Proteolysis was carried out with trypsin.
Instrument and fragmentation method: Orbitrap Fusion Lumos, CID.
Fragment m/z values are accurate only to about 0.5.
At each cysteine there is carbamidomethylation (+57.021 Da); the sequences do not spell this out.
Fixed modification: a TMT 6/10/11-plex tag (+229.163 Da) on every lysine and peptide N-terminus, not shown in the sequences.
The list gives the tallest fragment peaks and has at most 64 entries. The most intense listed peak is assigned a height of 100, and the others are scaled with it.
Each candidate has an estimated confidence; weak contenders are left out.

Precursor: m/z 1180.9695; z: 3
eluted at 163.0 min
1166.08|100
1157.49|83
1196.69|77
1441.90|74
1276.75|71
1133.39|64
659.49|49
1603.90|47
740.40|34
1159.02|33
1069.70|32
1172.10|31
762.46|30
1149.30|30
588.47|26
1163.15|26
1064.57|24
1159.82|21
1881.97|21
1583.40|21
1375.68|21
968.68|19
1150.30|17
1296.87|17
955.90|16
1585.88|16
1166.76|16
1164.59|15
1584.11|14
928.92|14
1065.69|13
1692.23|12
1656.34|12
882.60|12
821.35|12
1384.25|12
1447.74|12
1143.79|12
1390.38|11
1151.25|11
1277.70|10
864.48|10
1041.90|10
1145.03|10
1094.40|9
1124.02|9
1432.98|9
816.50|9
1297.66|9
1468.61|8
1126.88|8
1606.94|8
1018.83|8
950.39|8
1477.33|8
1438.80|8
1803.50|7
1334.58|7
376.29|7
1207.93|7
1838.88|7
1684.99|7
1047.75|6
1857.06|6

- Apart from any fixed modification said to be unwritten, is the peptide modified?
  No, none to report.

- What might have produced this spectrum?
  #1 NSSEDSTNLVPLVVESSKPPEVDAPDK [99%]

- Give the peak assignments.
  y_1 = 376.29, y_3 = 588.47, y_4 = 659.49, b_5 = 762.46, y_13^2+ = 928.92, b_7 = 950.39, b_8 = 1064.57, b_8 isotope = 1065.69, y_17^2+ = 1133.39, y_9 = 1196.69, b_10 = 1276.75, b_10 isotope = 1277.70, b_22^2+ = 1384.25, y_22^2+ = 1390.38, b_23-H2O^2+ = 1432.98, y_23-H2O^2+ = 1438.80, b_23^2+ = 1441.90, y_23^2+ = 1447.74, b_24-H2O^2+ = 1468.61, b_24^2+ = 1477.33, b_26^2+ = 1583.40, b_13 = 1585.88, b_14 = 1684.99, y_13 = 1857.06